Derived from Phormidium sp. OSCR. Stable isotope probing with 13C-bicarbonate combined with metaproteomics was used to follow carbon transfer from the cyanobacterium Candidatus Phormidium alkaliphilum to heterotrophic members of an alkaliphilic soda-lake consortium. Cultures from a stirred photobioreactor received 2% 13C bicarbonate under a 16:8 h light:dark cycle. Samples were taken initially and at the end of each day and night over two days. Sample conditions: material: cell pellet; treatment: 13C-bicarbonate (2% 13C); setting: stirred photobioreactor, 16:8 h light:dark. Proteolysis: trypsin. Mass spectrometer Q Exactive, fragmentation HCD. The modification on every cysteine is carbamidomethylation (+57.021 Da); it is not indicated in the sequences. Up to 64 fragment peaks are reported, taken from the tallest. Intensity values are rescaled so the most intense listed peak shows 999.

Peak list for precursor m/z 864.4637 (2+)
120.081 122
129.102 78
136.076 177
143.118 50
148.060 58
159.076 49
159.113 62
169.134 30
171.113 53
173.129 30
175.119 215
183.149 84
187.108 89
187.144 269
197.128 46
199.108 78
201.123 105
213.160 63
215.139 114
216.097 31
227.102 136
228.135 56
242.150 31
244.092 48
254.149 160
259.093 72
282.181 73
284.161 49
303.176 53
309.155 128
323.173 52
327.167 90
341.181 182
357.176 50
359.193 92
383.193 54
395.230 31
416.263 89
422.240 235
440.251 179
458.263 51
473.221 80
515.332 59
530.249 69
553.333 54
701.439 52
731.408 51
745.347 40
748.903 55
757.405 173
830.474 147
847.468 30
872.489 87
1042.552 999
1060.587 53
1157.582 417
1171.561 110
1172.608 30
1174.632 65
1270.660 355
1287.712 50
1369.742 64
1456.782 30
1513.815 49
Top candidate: GTLSVLDPEESVVVQR (99%)
PTMs: none
Elemental formula: C74H126N20O27
Monoisotopic mass: 1726.9101 Da
Error: +1.6 ppm
Explained intensity: 59%
Bonds covered: 8 of 15
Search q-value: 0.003
Residues the ladder does not order: G1-T2, P8-V14
Fragment matches: y1 175.119, y2 303.176, y9 1042.552, y10 1157.582, y11 1270.660, y12 1369.742, y13 1456.782, b2 159.076, b4 359.193, b5 458.263, b3-H2O 254.149, b4-H2O 341.181, b5-H2O 440.251, b6-H2O 553.333, int. SV-CO 159.113, int. LS-CO 173.129, int. SV 187.108, int. TL-CO 187.144, int. TL-H2O 197.128, int. PE-CO 199.108, int. LS 201.123, int. VL 213.160, int. TL 215.139, int. PE 227.102, int. VQ 228.135, int. EE 259.093